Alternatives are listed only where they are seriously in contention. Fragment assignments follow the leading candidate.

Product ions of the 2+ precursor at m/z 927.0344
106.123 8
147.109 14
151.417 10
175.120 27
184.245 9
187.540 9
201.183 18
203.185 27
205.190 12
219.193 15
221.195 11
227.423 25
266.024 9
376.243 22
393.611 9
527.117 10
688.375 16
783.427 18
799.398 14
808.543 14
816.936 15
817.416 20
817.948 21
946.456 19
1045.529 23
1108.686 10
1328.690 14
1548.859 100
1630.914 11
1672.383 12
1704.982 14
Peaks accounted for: {"1548.859": "b9-NH3", "175.120": "y1", "1045.529": "y9", "376.243": "b1", "817.416": "y7", "946.456": "y8", "783.427": "b9++", "688.375": "y6", "799.398": "y7-H2O", "808.543": "b2"}
Leading candidate: [iTRAQ8plex]-AK[iTRAQ8plex]VEEQGSQIR - 0.99
Molecular formula: C65[13C]14H137N23[15N]2O25
Monoisotopic mass: 1852.0628 Da
Intensity explained: 49%
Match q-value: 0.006
Neutral mass: 1852.054 Da
Order taken from the database: Q6-Q9

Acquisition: The sample was prepared from Capra hircus. Sample details: strain: Anhui white goat; material: ovary; itraq mix: prepubertal and pubertal ovaries. Proteolysis was carried out with trypsin. The mass spectrometer used for acquisition was Q Exactive HF.